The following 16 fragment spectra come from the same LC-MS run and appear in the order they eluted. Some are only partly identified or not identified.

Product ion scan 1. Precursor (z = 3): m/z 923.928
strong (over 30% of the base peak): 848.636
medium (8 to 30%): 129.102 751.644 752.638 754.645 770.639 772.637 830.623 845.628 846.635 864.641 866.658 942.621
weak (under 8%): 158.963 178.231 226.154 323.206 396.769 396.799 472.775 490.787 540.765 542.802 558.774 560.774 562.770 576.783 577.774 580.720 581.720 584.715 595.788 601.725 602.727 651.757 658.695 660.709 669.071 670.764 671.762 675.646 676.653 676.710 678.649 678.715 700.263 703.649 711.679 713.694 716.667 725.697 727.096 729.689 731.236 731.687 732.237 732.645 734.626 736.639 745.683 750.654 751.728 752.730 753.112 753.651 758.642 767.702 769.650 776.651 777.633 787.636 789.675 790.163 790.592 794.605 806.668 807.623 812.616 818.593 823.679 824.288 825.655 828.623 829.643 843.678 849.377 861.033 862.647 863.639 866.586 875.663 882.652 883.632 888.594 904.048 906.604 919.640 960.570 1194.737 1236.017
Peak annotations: none
ID: unknown

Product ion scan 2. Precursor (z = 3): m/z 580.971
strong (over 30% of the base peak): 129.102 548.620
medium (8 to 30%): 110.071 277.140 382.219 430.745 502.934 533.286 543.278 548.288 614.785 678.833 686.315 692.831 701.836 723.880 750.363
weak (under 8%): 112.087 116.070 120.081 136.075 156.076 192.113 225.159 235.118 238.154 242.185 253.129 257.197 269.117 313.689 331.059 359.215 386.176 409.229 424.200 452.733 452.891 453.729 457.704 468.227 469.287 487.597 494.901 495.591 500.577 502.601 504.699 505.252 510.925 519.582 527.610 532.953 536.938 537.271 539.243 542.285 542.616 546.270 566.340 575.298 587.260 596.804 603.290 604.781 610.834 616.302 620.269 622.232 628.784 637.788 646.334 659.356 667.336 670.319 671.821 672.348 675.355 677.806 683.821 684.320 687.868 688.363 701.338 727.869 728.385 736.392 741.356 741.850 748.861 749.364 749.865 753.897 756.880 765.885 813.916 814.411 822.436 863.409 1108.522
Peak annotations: y1 at 116.070 | y2 at 253.129 | y11++ at 686.315 | y12++ at 750.363 | y12+++ at 500.577 | b2 at 242.185 | b7++ at 430.745 | y2-H2O at 235.118 | y4-NH3 at 539.243 | y7-H2O at 863.409 | y11-NH3++ at 677.806 | y12-H2O++ at 741.356 | y12-NH3++ at 741.850 | b2-NH3 at 225.159 | precursor-NH3+++ at 575.298 | imm(H) at 110.071 | imm(R-NH3) at 112.087
ID: KIKMIDMPVERM[+15.9949]HP
Confidence: low, 50%
Next best: KIKMIDM[+15.9949]PVERMHP (very low, 20%); KIKM[+15.9949]IDMPVERMHP (very low, 5%)

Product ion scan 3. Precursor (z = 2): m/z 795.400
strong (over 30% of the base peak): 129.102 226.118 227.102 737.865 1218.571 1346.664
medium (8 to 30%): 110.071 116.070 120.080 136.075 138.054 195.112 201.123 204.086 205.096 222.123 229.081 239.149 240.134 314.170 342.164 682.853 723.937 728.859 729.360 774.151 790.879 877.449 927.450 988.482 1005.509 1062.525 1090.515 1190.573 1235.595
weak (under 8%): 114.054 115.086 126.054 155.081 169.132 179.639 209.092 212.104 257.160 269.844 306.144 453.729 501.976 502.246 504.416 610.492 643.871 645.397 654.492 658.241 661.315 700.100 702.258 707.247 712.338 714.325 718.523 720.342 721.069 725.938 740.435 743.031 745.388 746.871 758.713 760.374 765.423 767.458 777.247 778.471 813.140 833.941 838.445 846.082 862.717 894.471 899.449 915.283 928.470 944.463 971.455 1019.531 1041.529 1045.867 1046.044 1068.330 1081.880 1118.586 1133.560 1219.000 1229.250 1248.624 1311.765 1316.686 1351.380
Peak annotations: y1 at 116.070 | y8 at 1019.531 | y10 at 1248.624 | b1 at 114.054 | b2 at 229.081 | b3 at 342.164 | b8 at 927.450 | b9 at 1090.515 | b10 at 1218.571 | b11 at 1346.664 | b12++ at 737.865 | y2-H2O at 226.118 | y2-NH3 at 227.102 | b12-H2O++ at 728.859 | a3 at 314.170 | a8 at 899.449 | a10 at 1190.573 | imm(Y) at 136.075 | b12-H2O++ M+1 at 729.360
ID: [+42.0106]-ADIQTERAYQKQP
Confidence: very high, 98%
Calculated mass: 1588.7845 Da
Matched intensity: 33%
Backbone bonds with an ion: 9 of 12
Organism: Homo sapiens

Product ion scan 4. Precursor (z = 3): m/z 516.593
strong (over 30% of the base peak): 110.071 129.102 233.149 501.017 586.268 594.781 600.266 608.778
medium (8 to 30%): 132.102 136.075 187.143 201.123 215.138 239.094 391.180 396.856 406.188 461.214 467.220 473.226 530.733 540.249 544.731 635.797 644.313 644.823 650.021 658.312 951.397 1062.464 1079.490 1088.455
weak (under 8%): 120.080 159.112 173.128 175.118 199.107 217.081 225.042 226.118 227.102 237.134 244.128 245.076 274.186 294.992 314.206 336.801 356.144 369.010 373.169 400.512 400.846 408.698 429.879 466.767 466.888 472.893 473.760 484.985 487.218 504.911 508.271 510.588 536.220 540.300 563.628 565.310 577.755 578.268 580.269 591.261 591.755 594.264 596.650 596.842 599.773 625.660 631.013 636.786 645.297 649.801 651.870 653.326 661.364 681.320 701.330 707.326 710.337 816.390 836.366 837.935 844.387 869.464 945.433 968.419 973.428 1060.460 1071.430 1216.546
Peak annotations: none
ID: no peptide assigned

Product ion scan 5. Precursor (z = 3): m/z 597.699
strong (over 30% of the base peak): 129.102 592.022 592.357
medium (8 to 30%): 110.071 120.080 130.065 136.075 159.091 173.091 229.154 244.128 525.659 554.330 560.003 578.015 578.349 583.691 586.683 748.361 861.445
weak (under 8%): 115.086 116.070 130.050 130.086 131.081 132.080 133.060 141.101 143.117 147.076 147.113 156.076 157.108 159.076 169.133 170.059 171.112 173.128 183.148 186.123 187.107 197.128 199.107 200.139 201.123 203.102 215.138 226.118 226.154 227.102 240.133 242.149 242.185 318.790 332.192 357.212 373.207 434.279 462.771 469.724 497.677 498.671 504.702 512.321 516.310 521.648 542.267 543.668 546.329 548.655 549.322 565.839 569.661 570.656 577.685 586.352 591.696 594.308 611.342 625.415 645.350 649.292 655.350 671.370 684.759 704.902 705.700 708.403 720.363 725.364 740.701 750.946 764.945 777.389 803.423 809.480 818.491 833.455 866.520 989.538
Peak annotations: y2 at 229.154 | y8++ at 434.279 | y11++ at 625.415 | b4 at 542.267 | b5 at 655.350 | b7++ at 462.771 | y14-NH3++ at 809.480 | precursor-H2O+++ at 591.696 | precursor-NH3+++ at 592.022 | precursor-NH3+++ M+1 at 592.357
ID: RQQEILRRAARALPI
Confidence: low, 50%

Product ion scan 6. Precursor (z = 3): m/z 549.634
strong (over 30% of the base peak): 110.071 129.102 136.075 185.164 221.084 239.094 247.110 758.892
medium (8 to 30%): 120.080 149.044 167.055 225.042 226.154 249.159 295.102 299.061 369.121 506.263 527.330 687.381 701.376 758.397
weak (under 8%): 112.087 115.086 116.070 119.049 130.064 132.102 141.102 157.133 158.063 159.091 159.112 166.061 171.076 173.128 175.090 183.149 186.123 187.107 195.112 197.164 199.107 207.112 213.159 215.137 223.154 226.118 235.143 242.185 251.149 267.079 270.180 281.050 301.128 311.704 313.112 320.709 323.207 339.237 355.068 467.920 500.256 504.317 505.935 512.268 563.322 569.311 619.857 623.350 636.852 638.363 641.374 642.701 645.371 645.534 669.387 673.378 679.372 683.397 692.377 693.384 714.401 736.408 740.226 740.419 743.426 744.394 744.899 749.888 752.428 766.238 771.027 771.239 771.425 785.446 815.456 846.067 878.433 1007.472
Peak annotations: y1 at 132.102 | y7 at 878.433 | y8 at 1007.472 | b4 at 527.330 | b5++ at 320.709 | b9++ at 563.322 | b10++ at 636.852 | b11++ at 701.376 | b12++ at 758.397 | b5-H2O++ at 311.704 | b6-NH3 at 752.428 | b11-H2O++ at 692.377 | b12-NH3++ at 749.888 | imm(R-NH3) at 112.087 | imm(F) at 120.080
ID: ERIKLEAERFENL
Confidence: high, 85%
Calculated mass: 1645.8788 Da
Matched intensity: 12%
Backbone bonds with an ion: 7 of 12
Organism: Homo sapiens

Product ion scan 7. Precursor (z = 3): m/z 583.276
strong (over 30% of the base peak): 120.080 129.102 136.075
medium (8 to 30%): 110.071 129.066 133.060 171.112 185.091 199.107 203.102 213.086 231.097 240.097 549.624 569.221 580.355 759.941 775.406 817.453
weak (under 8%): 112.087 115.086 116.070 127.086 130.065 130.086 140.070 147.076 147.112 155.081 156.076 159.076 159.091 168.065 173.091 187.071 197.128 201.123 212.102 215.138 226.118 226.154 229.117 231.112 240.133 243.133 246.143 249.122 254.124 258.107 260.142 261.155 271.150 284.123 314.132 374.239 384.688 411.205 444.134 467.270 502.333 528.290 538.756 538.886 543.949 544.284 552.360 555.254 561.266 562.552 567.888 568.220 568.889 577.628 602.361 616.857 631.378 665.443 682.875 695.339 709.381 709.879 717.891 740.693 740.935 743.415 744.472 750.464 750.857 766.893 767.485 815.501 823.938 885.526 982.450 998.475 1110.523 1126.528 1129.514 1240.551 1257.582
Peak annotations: y1 at 133.060 | y2 at 261.155 | y4 at 555.254 | y11++ at 695.339 | b2 at 231.097 | y12-NH3++ at 750.857 | b2-H2O at 213.086 | a2 at 203.102 | imm(R-NH3) at 112.087 | imm(F) at 120.080 | imm(Y) at 136.075
ID: TEQFTAMRDLYMKN
Confidence: low, 55%
Looks chimeric with: TPDAMKAAM[+15.9949]ALEKKLN, charge 3, m/z 583.31; its peaks: b2 at 199.107 | y2 at 246.143 | b3 at 314.132 | y3 at 374.239 | y4 at 502.333 | y5 at 631.378 | y7 at 815.501

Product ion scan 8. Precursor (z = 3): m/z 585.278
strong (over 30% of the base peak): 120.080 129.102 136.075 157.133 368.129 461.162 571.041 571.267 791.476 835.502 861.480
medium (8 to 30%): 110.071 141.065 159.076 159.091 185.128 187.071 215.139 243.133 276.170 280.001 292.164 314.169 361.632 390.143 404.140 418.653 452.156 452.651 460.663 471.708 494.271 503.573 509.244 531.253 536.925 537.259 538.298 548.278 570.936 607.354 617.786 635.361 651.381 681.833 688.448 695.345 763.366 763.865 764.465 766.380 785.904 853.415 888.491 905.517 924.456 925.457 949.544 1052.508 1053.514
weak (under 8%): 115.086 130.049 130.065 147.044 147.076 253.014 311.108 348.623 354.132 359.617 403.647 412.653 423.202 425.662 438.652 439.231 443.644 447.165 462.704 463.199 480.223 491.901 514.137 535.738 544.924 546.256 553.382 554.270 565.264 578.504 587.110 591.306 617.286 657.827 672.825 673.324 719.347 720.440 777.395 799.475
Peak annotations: none
ID: unknown
Seems to contain ions of: ALEIFKQASAFSRASQ, charge 3, m/z 585.31; its peaks: y1 at 147.076 | b2 at 185.128 | b3 at 314.169 | y5 at 548.278 | y6 at 695.345 | y7 at 766.380 | y8 at 853.415 | y9 at 924.456 | y10 at 1052.508

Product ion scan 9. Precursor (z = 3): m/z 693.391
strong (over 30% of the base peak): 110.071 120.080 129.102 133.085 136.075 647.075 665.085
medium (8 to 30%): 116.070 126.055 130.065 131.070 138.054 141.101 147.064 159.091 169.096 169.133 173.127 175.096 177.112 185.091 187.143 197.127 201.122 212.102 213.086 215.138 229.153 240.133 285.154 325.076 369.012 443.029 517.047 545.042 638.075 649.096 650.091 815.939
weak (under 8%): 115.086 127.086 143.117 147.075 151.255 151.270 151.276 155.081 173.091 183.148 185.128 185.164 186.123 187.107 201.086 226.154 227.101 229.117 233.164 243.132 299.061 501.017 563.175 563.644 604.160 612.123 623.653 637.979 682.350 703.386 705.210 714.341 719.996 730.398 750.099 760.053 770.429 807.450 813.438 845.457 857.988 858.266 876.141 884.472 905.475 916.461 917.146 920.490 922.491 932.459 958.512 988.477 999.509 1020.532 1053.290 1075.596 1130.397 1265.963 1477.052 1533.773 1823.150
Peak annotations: none
ID: no peptide assigned

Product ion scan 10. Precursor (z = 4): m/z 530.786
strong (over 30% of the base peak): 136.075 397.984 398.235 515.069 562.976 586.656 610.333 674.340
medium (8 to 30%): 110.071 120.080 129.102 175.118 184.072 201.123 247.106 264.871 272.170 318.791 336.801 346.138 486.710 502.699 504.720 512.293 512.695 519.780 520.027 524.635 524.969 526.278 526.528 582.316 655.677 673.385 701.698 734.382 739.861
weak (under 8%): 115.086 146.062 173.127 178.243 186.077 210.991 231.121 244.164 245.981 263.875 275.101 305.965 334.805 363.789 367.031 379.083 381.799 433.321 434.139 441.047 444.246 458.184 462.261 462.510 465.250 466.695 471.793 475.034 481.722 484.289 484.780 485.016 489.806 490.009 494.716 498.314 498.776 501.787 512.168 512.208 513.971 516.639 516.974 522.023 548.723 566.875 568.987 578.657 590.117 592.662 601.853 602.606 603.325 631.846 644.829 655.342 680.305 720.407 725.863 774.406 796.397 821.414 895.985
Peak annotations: y1 at 175.118 | y2 at 272.170 | y7++ at 444.246 | y9++ at 582.316 | y15++++ at 462.261 | b2 at 275.101 | b3 at 346.138 | b11++ at 674.340 | b12++ at 739.861 | b13++ at 796.397 | y4-NH3 at 512.293 | a2 at 247.106 | precursor-H2O++++ at 526.278 | precursor-NH3++++ at 526.528 | imm(Y) at 136.075 | y15++++ M+1 at 462.510
ID: [-17.0265]-QYAADLRRYINMLTRPR
Confidence: high, 95%
Calculated mass: 2119.1109 Da
Matched intensity: 18%
Backbone bonds with an ion: 9 of 16
Organism: Homo sapiens

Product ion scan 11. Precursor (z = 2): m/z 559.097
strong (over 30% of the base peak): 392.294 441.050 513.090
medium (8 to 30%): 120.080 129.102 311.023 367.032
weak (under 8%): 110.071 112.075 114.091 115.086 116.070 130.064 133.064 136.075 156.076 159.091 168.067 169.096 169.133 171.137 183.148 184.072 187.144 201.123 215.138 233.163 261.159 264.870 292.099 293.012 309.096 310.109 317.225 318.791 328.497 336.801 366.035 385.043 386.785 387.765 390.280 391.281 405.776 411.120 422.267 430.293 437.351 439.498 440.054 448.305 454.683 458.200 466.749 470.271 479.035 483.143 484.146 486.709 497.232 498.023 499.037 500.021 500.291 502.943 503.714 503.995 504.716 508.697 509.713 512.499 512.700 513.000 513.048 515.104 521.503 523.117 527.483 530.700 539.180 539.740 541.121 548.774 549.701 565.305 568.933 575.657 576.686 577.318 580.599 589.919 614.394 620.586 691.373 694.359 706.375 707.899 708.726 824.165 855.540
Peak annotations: none
ID: none found

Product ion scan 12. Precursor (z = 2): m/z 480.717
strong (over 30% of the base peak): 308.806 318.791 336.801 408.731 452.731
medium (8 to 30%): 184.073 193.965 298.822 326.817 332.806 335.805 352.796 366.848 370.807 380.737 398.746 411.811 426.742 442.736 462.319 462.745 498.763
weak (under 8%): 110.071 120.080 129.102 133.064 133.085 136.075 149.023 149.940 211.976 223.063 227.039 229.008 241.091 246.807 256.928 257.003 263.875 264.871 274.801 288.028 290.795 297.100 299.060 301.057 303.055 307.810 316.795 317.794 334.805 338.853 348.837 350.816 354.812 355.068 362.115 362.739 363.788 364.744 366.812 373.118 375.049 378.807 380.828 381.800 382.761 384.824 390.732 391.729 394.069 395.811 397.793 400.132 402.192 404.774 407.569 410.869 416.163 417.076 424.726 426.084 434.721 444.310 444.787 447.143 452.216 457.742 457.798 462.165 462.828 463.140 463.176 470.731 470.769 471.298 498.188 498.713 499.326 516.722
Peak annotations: none
ID: no peptide assigned

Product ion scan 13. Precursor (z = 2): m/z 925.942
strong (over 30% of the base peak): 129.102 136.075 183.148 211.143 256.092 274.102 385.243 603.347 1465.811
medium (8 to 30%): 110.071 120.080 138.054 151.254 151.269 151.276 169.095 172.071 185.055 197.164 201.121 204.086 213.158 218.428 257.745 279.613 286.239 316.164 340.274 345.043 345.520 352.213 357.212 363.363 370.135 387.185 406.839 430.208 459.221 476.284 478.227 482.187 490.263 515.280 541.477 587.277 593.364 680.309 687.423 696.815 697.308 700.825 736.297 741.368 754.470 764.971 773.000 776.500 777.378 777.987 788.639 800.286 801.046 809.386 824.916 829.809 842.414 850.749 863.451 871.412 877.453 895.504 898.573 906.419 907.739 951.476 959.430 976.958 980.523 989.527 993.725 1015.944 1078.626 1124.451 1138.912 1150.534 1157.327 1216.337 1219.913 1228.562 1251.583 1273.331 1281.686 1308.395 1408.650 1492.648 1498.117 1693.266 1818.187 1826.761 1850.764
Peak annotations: none
ID: no reliable match

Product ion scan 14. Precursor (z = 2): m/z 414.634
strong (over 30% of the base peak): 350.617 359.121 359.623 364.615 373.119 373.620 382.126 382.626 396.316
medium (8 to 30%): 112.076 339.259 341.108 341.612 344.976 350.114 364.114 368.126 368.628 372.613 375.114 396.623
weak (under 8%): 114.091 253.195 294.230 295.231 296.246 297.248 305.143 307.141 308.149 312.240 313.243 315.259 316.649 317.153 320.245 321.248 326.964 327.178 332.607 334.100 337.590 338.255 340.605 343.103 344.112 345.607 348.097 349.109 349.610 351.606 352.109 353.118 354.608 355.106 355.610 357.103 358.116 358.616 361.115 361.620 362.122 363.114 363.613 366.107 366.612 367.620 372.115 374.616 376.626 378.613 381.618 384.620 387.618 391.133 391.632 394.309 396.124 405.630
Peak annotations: none
ID: no confident match

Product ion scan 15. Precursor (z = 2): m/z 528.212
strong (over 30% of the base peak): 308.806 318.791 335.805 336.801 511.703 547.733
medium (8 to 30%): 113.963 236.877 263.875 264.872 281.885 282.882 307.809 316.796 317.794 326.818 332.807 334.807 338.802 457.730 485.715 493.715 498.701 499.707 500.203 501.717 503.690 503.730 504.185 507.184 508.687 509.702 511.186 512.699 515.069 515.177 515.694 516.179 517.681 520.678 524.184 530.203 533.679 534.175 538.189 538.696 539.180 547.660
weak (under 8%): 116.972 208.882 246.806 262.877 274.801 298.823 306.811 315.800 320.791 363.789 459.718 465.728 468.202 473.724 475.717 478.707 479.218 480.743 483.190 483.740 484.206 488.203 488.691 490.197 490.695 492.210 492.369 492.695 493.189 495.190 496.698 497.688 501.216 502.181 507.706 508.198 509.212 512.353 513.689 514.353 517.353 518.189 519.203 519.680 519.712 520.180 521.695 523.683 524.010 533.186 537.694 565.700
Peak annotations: none
ID: unknown

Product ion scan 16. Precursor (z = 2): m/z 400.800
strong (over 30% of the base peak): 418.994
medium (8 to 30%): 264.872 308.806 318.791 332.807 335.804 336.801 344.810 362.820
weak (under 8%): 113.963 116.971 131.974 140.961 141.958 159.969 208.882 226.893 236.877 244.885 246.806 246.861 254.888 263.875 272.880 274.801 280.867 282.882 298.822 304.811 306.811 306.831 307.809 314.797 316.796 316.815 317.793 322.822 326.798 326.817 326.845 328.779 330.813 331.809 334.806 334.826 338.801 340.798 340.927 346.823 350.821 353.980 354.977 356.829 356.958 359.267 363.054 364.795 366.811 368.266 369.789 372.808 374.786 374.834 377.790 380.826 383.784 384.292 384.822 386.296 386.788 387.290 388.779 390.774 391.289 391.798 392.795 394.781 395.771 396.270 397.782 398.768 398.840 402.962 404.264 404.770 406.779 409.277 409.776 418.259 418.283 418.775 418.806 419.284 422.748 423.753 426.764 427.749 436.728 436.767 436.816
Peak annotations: none
ID: no peptide assigned

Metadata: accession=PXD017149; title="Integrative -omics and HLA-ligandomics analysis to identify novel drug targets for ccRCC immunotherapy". The sample originates from Homo sapiens. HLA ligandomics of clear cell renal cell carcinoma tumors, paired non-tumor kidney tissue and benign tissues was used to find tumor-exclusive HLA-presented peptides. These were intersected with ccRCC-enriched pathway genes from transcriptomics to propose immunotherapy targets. Conditions of this sample: material: tumor tissue; clinical group: clear cell renal cell carcinoma; extract: HLA class II peptides (Tü39 and L243 immunoprecipitation). Enzyme field: none; sample not digested. The measurements used LTQ Orbitrap as the mass spectrometer and HCD for fragmentation.